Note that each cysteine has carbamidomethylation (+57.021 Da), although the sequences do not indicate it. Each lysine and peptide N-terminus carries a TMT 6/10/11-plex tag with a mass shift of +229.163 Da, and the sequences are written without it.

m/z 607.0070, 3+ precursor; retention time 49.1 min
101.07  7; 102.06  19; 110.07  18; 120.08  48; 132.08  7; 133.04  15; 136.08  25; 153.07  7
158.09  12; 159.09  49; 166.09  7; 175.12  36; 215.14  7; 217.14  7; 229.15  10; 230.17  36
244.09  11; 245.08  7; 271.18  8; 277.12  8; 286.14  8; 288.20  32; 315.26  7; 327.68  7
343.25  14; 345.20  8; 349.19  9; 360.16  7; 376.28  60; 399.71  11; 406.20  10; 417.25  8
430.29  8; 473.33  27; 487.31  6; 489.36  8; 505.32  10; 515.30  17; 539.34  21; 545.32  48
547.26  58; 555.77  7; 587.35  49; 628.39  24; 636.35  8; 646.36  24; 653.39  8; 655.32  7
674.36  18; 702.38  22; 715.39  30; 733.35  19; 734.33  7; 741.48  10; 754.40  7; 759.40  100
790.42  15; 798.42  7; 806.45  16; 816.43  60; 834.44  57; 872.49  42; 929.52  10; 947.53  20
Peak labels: y7 at 759.40, b6-18 at 816.43, b6 at 834.44, y5 at 587.35, b3 at 545.32, y8 at 872.49, y1 at 175.12, tag ion at 230.17, y2 at 288.20, b5-18 at 715.39, b4 at 646.36, y6 at 702.38, b7 at 947.53, imm. E at 102.06, a6 at 806.45, b1 at 343.25, y1-17 at 158.09, GDA internal at 244.09, b7-18 at 929.52, IGD internal at 286.14, y2-17 at 271.18, y3 at 417.25, b2 at 430.29, a1 at 315.26, TL internal at 215.14
ID: LSDTSTLIGDAVELR
Estimated confidence: near certain
Modified residues: only the fixed ones
Share of listed intensity explained: 53%
Cleavages seen: 12 of 14
Organism: Homo sapiens
Observed mass: 1817.999 Da

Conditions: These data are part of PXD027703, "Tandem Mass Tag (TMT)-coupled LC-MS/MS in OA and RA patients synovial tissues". Sample organism: Homo sapiens. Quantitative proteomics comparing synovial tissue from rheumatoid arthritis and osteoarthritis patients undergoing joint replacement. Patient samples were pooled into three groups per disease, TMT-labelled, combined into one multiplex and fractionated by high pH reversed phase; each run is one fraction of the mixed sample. The enzyme used for digestion was trypsin. Tandem mass spectra were obtained on Q Exactive by means of HCD fragmentation.